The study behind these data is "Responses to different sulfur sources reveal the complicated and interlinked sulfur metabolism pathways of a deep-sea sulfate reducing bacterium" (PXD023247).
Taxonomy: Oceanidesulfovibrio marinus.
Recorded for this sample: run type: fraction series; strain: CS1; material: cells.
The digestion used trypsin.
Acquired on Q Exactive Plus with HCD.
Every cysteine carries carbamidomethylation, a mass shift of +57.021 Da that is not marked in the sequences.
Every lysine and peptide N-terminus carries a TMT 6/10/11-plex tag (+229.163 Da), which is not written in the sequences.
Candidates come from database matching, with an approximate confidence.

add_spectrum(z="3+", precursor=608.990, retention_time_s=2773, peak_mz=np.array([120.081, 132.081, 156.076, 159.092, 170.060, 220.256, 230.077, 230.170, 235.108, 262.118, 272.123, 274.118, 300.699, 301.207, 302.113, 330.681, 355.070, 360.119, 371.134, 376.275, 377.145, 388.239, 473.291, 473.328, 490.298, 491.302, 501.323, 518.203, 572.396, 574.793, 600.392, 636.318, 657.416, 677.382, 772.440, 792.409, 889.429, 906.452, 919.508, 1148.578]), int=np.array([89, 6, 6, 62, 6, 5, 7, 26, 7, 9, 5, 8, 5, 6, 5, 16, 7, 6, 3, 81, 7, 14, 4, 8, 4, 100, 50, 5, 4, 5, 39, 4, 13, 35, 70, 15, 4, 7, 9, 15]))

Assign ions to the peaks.
120.081 imm. F; 159.092 imm. W; 230.077 internal-ND; 230.170 intact tag; 262.118 internal-FN; 272.123 internal-VGD; 274.118 internal-DW-CO; 301.207 b(1); 302.113 internal-DW; 330.681 y(3)-NH3 2+; 376.275 y(1); 377.145 internal-DFN; 388.239 b(2); 473.291 y(2)-H2O; 473.328 a(3); 491.302 y(2); 501.323 b(3); 572.396 a(4); 600.392 b(4); 657.416 b(5); 677.382 y(3); 772.440 b(6); 792.409 y(4); 889.429 y(5)-NH3; 906.452 y(5); 919.508 b(7); 1148.578 b(9)

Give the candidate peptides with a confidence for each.
ASLVGDFNDWDK
Est. probability: 0.99